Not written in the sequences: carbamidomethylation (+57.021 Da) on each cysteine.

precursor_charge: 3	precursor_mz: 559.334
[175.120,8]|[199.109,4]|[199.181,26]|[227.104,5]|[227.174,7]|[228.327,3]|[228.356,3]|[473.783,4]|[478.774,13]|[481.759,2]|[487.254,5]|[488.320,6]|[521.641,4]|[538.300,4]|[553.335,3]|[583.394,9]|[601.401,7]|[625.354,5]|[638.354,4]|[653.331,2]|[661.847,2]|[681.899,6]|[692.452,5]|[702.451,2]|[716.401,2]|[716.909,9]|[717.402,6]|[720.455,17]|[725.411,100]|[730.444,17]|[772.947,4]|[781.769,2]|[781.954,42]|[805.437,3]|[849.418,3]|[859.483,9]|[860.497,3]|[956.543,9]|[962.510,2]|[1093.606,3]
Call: LLSIRHPEELSLLR (0.99)
Mods: none; Formula: C75H130N22O21; Protein: Fermitin family homolog 3 (Fermt3, Q8K1B8); Residues: 130-143; Organism: Mus musculus; Observed mass: 1674.980 Da
Fragment assignments:
  725.411 y12++
  781.954 y13++
  199.181 a2
  720.455 b6
  730.444 y6
  478.774 y8++
  956.543 y8
  583.394 b5
  859.483 y7
  716.909 y12-NH3++
  175.120 y1
  601.401 y5
  227.174 b2
  488.320 y4
  681.899 y11++
  692.452 a6
  625.354 y10++
  227.104 internal-PE
  772.947 y13-H2O++
  538.300 b9++
  521.641 y13+++
  199.109 internal-PE-CO
  638.354 b11++
  473.783 b8++
  1093.606 y9
  553.335 p-H2O+++
  716.401 y12-H2O++
  702.451 b6-H2O

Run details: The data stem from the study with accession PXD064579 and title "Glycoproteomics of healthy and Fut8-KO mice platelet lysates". The origin of the sample is Mus musculus. Experimental condition: material: platelet lysate; extract: HILIC glycopeptide enrichment of tryptic peptides. The digestion used trypsin. Tandem mass spectra were obtained on Orbitrap Exploris 480 by means of HCD fragmentation.